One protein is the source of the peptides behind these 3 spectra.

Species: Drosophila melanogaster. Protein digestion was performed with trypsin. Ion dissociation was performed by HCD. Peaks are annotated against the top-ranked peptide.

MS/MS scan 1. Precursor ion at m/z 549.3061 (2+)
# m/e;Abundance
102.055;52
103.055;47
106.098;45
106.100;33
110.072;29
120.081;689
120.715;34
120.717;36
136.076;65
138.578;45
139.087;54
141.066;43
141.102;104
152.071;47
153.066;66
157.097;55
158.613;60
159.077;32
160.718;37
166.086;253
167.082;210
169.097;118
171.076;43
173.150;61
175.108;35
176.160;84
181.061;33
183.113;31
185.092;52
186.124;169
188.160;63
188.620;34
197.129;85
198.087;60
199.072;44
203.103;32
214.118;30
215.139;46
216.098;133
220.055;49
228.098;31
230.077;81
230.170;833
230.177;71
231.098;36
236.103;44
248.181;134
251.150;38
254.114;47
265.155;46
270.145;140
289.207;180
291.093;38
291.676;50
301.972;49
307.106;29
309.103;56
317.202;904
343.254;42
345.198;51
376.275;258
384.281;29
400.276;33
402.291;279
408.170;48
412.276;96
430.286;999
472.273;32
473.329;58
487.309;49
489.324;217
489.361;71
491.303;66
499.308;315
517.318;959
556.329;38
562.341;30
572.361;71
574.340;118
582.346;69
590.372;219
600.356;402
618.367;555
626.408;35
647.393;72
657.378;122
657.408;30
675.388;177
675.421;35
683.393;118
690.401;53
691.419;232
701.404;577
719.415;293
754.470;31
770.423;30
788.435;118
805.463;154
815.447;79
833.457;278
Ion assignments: 166.086: y1 +F, 265.155: y2 +V, 317.202: b1 +[+229.1629]-S, 430.286: b2 +L, 517.318: b3 +S, 618.367: b4 +T, 719.415: b5 +T, 833.457: b6 +N, 412.276: b2-H2O, 499.308: b3-H2O, 600.356: b4-H2O, 701.404: b5-H2O, 815.447: b6-H2O, 289.207: a1, 402.291: a2, 489.324: a3, 590.372: a4, 691.419: a5, 805.463: a6, 175.108: internal-TT-CO, 185.092: internal-TT-H2O, 186.124: internal-NV-CO, 198.087: internal-TN-H2O, 203.103: internal-TT, 214.118: internal-NV, 216.098: internal-TN, 120.081: Imm-F, 230.170: tag ion
Suggested sequence: [+229.1629]-SLSTTNVF
Conf.: high

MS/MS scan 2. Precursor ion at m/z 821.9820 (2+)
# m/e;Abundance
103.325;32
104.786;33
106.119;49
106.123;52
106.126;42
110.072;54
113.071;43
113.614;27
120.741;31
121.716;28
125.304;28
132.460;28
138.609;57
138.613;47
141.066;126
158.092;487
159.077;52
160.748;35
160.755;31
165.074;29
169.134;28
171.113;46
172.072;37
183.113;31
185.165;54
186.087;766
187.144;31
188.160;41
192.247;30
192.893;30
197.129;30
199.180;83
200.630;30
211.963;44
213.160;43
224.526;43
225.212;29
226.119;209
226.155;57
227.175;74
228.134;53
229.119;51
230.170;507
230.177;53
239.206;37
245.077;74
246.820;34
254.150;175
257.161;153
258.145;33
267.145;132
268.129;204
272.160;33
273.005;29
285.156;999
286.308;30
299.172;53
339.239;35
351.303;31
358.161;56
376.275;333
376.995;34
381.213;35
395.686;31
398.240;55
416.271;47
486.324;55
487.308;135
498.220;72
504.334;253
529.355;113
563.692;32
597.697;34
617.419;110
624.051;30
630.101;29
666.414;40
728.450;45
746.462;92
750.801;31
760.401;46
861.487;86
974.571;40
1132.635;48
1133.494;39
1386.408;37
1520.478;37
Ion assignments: 376.275: y1 +K[+229.1629], 504.334: y2 +Q, 617.419: y3 +I, 746.462: y4 +E, 861.487: y5 +D, 974.571: y6 +I, 1132.635: y8 +GT, 186.087: b2 +NA, 285.156: b3 +V, 398.240: b4 +I, 486.324: y2-H2O, 487.308: y2-NH3, 728.450: y4-H2O, 267.145: b3-H2O, 268.129: b3-NH3, 381.213: b4-NH3, 158.092: a2, 257.161: a3, 141.066: internal-GT-H2O, 159.077: internal-GT, 171.113: internal-AV, 185.165: internal-VI-CO, 199.180: internal-IL-CO, 213.160: internal-VI, 227.175: internal-IL, 229.119: internal-ID, 245.077: internal-DE, 254.150: internal-LGT-H2O, 272.160: internal-LGT, 358.161: internal-IDE, 230.170: tag ion
Suggested sequence: NAVILGTIDEIQK[+229.1629]
Conf.: high

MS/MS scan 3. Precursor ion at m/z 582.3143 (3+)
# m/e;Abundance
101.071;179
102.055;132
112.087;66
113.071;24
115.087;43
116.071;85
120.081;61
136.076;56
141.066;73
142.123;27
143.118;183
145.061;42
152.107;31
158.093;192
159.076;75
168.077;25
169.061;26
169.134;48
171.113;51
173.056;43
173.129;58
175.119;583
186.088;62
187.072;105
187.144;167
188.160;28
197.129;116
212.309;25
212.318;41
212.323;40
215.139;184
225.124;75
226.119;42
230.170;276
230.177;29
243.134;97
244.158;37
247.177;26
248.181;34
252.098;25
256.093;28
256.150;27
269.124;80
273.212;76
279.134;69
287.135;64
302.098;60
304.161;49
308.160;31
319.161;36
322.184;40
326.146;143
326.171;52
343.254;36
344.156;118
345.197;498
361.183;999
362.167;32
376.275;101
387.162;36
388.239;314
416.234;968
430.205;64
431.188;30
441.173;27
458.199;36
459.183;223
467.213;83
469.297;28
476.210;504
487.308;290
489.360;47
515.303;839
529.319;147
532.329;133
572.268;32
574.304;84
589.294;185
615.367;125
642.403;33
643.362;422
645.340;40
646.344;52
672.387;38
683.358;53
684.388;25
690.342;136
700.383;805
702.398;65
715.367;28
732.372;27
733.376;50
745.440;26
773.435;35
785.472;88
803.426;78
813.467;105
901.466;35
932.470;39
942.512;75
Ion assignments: 175.119: y1 +R, 304.161: y2 +E, 361.183: y3 +G, 476.210: y4 +N[+0.9840], 589.294: y5 +L, 690.342: y6 +T, 803.426: y7 +L, 932.470: y8 +E, 345.197: b1 +[+229.1629]-D, 416.234: b2 +A, 515.303: b3 +V, 643.362: b4 +Q, 700.383: b5 +G, 813.467: b6 +L, 942.512: b7 +E, 158.093: y1-NH3, 287.135: y2-NH3, 344.156: y3-NH3, 458.199: y4-H2O, 459.183: y4-NH3, 572.268: y5-NH3, 683.358: b5-NH3, 388.239: a2, 487.308: a3, 615.367: a4, 672.387: a5, 785.472: a6, 143.118: internal-AV-CO, 145.061: internal-N[+0.9840]G-CO, 159.076: internal-GE-CO, 169.061: internal-GE-H2O, 171.113: internal-AV, 173.056: internal-N[+0.9840]G, 186.088: internal-QG, 187.072: internal-GE, 187.144: internal-LT-CO, 197.129: internal-LT-H2O, 215.139: internal-LT, 225.124: internal-LE-H2O, 243.134: internal-LE, 302.098: internal-N[+0.9840]GE, 101.071: Imm-Q, 102.055: Imm-E, 112.087: Imm-R-NH3, 230.170: tag ion
Suggested sequence: [+229.1629]-DAVQGLELTLN[+0.9840]GER
Conf.: high

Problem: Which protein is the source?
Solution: DNA damage-binding protein 1 (pic, Q9XYZ5).

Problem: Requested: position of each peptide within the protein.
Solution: SLSTTNVF (642-649), NAVILGTIDEIQK (696-708), DAVQGLELTLNGER (1108-1121).

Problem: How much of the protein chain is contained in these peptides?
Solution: The peptides cover 35 of the 1140 residues, i.e. 3%.